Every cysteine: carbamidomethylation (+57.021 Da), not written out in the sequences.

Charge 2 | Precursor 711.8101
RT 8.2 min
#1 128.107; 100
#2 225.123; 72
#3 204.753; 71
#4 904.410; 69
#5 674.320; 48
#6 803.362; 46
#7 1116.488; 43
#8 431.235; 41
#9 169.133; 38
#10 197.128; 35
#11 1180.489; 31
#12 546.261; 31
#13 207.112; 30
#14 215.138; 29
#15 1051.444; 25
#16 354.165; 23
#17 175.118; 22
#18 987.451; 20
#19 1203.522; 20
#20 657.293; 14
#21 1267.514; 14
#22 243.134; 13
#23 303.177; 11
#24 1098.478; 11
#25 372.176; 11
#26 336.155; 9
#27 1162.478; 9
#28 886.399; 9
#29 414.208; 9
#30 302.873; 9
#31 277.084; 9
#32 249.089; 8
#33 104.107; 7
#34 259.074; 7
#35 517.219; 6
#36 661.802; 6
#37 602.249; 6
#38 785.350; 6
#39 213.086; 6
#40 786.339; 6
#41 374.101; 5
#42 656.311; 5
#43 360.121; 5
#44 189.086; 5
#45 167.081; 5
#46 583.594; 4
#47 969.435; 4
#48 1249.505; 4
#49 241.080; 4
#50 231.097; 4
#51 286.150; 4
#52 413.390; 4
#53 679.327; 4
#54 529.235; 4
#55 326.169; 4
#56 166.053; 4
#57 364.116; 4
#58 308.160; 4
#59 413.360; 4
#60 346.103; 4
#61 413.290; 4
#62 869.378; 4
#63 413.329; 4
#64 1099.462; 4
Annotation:
y1 175.118
y2 303.177
y3 431.235
y4 546.261
y5 674.320
y6 803.362
y7 904.410
y8 1051.444
y9 1180.489
y10 1267.514
b2 243.134
b3 372.176
y2-NH3 286.150
y3-NH3 414.208
y4-NH3 529.235
y5-H2O 656.311
y5-NH3 657.293
y6-H2O 785.350
y6-NH3 786.339
y7-H2O 886.399
y8-CH4SO 987.451
y8-H2O²⁺ 517.219
y9-CH4SO 1116.488
y9-H2O 1162.478
y10-CH4SO 1203.522
y10-H2O 1249.505
b2-H2O 225.123
b3-H2O 354.165
b5-H2O 602.249
a1 128.107
a2 215.138
int TE-H2O 213.086
int TE 231.097
int M[Oxidation]T 249.089
int EM[Oxidation]-H2O 259.074
int EM[Oxidation] 277.084
int SEM[Oxidation]-H2O 346.103
int SEM[Oxidation] 364.116
Best hit: [Acetyl]-LSEM[Oxidation]TEQDQQR
Est. probability: 85%
PTMs: acetylation on the N-terminus and oxidation on M4; Theoretical neutral mass: 1421.6093 Da; Error: -2.5 ppm; Explained intensity: 73%; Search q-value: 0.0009; Protein's organism: Mus musculus

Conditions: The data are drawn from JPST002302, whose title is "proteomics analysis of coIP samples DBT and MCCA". Sample species: Mus musculus. Conditions of this sample: treatment: anti-MCCA antibody pull-down. Proteolysis was carried out with trypsin. For these measurements the instrument was Q Exactive and fragmentation was done by HCD.